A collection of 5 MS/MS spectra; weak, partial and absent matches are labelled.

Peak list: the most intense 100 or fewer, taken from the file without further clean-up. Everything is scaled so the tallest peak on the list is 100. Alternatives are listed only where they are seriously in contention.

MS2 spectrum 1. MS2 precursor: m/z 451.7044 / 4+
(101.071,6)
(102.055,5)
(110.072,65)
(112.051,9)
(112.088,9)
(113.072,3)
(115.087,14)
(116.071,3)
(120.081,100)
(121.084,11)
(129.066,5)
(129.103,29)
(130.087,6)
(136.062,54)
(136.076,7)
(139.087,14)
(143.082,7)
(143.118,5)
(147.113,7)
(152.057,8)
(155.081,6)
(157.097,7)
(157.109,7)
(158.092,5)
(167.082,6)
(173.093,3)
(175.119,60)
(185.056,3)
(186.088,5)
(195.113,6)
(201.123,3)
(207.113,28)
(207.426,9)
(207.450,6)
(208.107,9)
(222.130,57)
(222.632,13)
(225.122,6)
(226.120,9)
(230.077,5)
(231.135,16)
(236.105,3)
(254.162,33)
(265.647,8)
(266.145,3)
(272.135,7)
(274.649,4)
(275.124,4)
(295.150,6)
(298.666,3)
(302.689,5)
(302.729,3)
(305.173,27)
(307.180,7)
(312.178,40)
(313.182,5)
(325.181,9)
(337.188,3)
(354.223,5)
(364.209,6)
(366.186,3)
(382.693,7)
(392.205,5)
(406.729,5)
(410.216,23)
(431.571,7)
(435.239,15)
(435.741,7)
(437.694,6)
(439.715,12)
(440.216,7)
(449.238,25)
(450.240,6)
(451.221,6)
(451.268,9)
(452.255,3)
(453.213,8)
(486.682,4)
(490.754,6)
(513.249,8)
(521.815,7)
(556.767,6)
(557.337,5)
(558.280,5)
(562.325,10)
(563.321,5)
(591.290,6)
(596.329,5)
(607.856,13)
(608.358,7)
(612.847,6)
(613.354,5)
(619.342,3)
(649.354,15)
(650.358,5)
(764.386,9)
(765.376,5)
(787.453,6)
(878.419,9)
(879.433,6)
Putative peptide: RPSS(ph)PSSFNDSLHHR
Conf.: 65%
Close rivals: RPS(ph)SPSSFNDSLHHR, probability 15%; RPSSPS(ph)SFNDSLHHR, probability 10%
The site of the modification is ambiguous.
Marked peaks under the best match: F immonium = 120.081, H immonium = 110.072, y1 = 175.119, y2 = 312.178, b2 = 254.162, y3 = 449.238, b4-H3PO4 = 410.216, y5 = 649.354, y7 2+ = 439.715, F immonium M+1 = 121.084, y4 = 562.325, R-NH3 immonium = 112.088, y6 = 764.386, y7 = 878.419, y5 2+ = 325.181, DSLH internal = 453.213, y8 2+ = 513.249, y7 2+ M+1 = 440.216, y6 2+ = 382.693, y1-H2O = 157.109, y3 M+1 = 450.240, y3 2+ = 225.122, y9 2+ = 556.767, y7 M+1 = 879.433, y2-NH3 = 295.150, y5 M+1 = 650.358, y1-NH3 = 158.092, y4 M+1 = 563.321, y6 M+1 = 765.376, y2 M+1 = 313.182, ND internal = 230.077, HH internal = 275.124, SL internal = 201.123

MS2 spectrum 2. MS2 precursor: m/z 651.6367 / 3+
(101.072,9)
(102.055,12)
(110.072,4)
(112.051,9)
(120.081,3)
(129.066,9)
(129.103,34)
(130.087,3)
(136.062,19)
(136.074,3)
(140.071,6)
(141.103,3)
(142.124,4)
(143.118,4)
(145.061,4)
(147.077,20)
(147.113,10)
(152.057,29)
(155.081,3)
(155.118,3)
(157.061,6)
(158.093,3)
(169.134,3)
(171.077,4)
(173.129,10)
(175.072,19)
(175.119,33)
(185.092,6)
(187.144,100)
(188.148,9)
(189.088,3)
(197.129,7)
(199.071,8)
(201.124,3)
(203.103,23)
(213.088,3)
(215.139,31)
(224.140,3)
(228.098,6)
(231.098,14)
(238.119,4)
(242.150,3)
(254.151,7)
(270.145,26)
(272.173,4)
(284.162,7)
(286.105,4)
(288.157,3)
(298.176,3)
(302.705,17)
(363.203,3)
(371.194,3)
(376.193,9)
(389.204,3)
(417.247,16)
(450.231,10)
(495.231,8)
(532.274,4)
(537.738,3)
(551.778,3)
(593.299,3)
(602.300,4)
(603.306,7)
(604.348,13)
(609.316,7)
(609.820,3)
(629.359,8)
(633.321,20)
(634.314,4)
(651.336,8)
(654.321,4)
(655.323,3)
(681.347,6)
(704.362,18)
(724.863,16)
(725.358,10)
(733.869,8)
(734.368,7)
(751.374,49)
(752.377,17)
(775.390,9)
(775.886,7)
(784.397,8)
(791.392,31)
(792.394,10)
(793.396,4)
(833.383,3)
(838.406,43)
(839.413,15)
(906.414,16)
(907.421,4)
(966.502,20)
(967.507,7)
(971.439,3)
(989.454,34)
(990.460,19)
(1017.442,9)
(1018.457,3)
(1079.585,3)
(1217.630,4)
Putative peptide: SSLTSGS(ph)SSIKSPGFSTSR
Conf.: 40%
Close rivals: SSLTSGSS(ph)SIKSPGFSTSR, probability 25%; SSLTSGSSS(ph)IKSPGFSTSR, probability 20%; SSLTS(ph)GSSSIKSPGFSTSR, probability 5%
The site of the modification is ambiguous.
Marked peaks under the best match: y7 = 751.374, y8 = 838.406, y1 = 175.119, b3-H2O = 270.145, a2 = 147.077, y9 = 966.502, b2 = 175.072, y7 M+1 = 752.377, y8 M+1 = 839.413, y4 = 450.231, y7 2+ = 376.193, y15-H3PO4 2+ = 733.869, y16-H3PO4 2+ = 784.397, y9 M+1 = 967.507, y15-H3PO4 2+ M+1 = 734.368, b2-H2O = 157.061, y6 = 654.321, F immonium = 120.081, y10 = 1079.585, y3 = 363.203, y16 2+ = 833.383, b4-H2O = 371.194, b4 = 389.204, y1-NH3 = 158.093, b3 = 288.157, y6 M+1 = 655.323

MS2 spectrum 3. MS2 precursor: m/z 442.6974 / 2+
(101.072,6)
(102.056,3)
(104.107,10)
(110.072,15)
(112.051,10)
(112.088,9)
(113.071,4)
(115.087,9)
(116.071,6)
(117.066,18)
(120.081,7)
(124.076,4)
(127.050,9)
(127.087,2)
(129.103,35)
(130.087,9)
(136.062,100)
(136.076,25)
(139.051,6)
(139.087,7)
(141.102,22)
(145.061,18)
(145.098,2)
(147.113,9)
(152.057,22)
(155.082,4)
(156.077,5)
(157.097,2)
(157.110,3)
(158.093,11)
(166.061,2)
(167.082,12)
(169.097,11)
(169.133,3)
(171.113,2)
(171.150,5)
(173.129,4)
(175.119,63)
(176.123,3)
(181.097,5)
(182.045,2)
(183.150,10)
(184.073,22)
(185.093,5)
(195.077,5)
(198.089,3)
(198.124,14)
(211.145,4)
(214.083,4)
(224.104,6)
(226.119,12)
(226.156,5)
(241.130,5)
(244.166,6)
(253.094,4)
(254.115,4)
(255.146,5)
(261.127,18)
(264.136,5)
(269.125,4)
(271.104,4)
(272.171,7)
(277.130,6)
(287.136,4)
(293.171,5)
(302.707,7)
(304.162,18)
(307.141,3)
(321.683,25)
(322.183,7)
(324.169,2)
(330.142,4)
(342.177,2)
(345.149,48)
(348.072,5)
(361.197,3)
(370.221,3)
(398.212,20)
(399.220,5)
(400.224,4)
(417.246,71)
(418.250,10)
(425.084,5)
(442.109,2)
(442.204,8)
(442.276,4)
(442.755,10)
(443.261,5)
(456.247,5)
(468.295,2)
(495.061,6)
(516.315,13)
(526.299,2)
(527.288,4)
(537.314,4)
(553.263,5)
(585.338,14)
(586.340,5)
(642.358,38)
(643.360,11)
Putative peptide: GSGS(ph)VLER
Conf.: 99%
Modified residues: phosphorylation on S4
Marked peaks: y3 = 417.246, y1 = 175.119, y6-H3PO4 = 642.358, y6-H3PO4 2+ = 321.683, b3-H2O = 184.073, b2 = 145.061, y2 = 304.162, a2 = 117.066, y5-H3PO4 = 585.338, y4 = 516.315, y6-H3PO4 M+1 = 643.360, y1-NH3 = 158.093, y3 M+1 = 418.250, R-NH3 immonium = 112.088, b2-H2O = 127.050, y6-H3PO4 2+ M+1 = 322.183, y5-H3PO4 M+1 = 586.340, y5-H3PO4 2+ = 293.171, y2-NH3 = 287.136, b4-H3PO4 = 271.104, y1 M+1 = 176.123, E immonium = 102.056, y1-H2O = 157.110

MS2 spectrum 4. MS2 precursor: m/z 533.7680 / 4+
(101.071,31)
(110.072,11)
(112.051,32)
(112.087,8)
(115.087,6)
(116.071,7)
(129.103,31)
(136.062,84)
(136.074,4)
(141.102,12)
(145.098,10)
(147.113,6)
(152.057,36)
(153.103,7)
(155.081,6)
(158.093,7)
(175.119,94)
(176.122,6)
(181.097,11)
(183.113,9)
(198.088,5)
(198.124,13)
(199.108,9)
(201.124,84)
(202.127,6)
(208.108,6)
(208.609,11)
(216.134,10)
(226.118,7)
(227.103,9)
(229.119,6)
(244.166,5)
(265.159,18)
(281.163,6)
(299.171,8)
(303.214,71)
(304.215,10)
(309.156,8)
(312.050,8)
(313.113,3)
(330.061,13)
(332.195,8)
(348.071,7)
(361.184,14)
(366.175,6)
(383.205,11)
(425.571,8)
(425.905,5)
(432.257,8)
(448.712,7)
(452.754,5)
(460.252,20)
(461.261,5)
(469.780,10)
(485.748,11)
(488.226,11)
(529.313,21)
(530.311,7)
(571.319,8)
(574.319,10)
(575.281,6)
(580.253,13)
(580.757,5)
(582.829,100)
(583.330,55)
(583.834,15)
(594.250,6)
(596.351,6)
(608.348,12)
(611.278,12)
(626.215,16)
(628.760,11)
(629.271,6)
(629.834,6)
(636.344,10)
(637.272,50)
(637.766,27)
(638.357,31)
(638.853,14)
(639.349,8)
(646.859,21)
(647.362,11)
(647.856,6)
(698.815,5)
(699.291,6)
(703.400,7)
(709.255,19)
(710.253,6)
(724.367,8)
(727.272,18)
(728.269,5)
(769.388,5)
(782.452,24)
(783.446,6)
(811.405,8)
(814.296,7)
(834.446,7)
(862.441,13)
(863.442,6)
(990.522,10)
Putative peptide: KST(ph)NDTIQPERPGVPEKR
Conf.: 65%
Close rivals: KS(ph)TNDTIQPERPGVPEKR, probability 30%
The site of the modification is ambiguous.
Marked peaks under the best match: y10 2+ = 582.829, y1 = 175.119, y2 = 303.214, y10 2+ M+1 = 583.330, Q immonium = 101.071, y7 = 782.452, y11 2+ = 646.859, y4 = 529.313, b6-H2O = 709.255, y4 2+ = 265.159, b6 = 727.272, b5 = 626.215, y10 2+ M+2 = 583.834, b2-H2O = 198.124, PGVPEK internal = 608.348, PER internal = 383.205, y11 2+ M+1 = 647.362, y8 2+ = 469.780, PERPGV internal = 636.344, b2 = 216.134, y10-NH3 2+ = 574.319, y2 M+1 = 304.215, b2-NH3 = 199.108, y3 = 432.257, R-NH3 immonium = 112.087, b3-H3PO4 = 299.171, y1-NH3 = 158.093, y4 M+1 = 530.311, y12 2+ = 703.400, y1 M+1 = 176.122, y7 M+1 = 783.446, b6-H2O M+1 = 710.253, y11 2+ M+2 = 647.856, b6 M+1 = 728.269

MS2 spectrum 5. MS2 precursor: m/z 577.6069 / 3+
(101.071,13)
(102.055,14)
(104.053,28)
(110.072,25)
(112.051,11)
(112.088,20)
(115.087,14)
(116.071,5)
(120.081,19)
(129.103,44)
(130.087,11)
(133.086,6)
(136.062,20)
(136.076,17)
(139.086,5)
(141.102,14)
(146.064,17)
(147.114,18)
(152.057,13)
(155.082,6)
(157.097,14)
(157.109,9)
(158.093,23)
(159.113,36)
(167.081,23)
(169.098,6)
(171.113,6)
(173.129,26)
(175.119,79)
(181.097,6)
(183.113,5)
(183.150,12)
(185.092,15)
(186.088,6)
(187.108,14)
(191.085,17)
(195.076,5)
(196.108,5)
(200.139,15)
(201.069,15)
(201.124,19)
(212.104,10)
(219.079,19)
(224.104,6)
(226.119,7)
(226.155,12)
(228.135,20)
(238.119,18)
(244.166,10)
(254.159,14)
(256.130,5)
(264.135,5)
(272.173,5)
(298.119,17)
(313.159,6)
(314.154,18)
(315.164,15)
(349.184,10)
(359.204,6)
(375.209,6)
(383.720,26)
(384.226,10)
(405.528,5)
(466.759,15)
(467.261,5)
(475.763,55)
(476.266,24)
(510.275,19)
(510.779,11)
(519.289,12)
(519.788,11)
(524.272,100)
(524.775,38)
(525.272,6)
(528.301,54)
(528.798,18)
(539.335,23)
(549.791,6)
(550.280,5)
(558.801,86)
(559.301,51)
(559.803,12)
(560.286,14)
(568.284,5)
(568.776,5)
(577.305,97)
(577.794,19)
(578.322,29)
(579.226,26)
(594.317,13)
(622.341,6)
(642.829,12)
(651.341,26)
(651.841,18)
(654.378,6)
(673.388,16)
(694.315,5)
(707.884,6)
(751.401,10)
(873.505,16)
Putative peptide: MSLNAPS(ph)PSPGPRPSR
Conf.: 85%
Close rivals: MSLNAPSPS(ph)PGPRPSR, probability 15%
The site of the modification is ambiguous.
Modified residues: phosphorylation on S7
Marked peaks under the best match: y11-H3PO4 2+ = 558.801, y1 = 175.119, y9 2+ = 475.763, y11-H3PO4 2+ M+1 = 559.301, M immonium = 104.053, y13-H3PO4 2+ = 651.341, y7 2+ = 383.720, y9 2+ M+1 = 476.266, y1-NH3 = 158.093, R-NH3 immonium = 112.088, b2 = 219.079, y10-H3PO4 2+ = 510.275, y13-H3PO4 2+ M+1 = 651.841, b3-H2O = 314.154, a2 = 191.085, y9-H2O 2+ = 466.759, b2-H2O = 201.069, SLN internal = 315.164, y12-H3PO4 2+ = 594.317, y11-H3PO4 2+ M+2 = 559.803, y10-H3PO4 2+ M+1 = 510.779, y15-H3PO4 2+ = 751.401, y7 2+ M+1 = 384.226, y1-H2O = 157.109, y7-NH3 2+ = 375.209, y3 = 359.204, y14-H3PO4 2+ = 707.884, y9-H2O 2+ M+1 = 467.261

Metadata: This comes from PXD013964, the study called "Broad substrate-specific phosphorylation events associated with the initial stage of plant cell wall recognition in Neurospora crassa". Sample species: Neurospora crassa. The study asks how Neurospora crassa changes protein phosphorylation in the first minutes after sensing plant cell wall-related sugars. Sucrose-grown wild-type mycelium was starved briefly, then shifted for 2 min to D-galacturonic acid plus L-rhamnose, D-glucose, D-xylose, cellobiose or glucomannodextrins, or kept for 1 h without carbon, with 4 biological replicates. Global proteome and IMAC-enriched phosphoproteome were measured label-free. Mass spectrometer: Q Exactive.